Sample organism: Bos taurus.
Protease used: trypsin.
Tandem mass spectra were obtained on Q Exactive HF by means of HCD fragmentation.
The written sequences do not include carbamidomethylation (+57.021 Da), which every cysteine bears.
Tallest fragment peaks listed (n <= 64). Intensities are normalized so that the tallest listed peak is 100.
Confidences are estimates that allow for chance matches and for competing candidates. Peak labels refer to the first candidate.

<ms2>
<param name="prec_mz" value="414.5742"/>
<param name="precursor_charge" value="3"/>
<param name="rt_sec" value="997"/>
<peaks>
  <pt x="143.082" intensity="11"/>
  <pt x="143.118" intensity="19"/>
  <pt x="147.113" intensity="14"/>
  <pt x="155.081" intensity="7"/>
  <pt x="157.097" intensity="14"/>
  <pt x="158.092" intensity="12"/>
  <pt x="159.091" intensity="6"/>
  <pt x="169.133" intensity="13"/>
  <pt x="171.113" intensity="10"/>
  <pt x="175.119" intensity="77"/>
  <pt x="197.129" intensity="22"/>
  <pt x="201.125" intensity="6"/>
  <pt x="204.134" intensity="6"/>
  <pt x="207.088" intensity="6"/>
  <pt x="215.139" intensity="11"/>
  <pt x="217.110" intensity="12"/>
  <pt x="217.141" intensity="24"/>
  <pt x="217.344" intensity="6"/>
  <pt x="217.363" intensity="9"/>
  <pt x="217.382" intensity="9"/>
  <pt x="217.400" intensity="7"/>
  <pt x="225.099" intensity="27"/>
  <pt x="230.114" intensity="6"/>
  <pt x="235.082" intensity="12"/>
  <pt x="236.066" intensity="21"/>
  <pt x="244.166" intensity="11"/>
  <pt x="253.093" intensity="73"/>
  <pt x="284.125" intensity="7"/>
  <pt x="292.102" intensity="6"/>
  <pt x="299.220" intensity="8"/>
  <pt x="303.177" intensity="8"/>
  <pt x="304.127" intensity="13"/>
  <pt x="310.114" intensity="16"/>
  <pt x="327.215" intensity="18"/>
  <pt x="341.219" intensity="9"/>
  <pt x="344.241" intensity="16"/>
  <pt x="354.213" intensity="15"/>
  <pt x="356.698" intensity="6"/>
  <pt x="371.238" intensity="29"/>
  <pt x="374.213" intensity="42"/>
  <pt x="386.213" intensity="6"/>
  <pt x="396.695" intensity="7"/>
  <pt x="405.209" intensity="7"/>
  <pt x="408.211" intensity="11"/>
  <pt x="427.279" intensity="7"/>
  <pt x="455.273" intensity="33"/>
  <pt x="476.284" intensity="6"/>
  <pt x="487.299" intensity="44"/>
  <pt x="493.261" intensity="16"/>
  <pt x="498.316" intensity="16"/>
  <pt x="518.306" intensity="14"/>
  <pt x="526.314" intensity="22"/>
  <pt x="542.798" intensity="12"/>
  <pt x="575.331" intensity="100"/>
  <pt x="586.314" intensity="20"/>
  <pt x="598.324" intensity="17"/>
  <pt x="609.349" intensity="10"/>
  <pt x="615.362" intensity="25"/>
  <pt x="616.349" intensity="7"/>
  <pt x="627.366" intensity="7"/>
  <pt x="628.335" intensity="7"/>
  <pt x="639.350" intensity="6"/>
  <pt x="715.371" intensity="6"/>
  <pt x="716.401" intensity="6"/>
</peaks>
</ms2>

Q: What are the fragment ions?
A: 175.119: y1 | 303.177: y2 | 374.213: y3 | 487.299: y4 | 615.362: y5 | 716.401: y6 | 327.215: b3 | 455.273: b4 | 526.314: b5 | 627.366: b6 | 158.092: y1-NH3 | 598.324: y5-NH3 | 609.349: b6-H2O | 299.220: a3 | 427.279: a4 | 498.316: a5

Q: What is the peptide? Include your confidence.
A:
1. RGLQATQLAQR: 99%
Looks chimeric with: DHGFPVR, 2+, precursor 414.21. Ions: 253.093: b2 | 310.114: b3 | 371.238: y3 | 518.306: y4 | 575.331: y5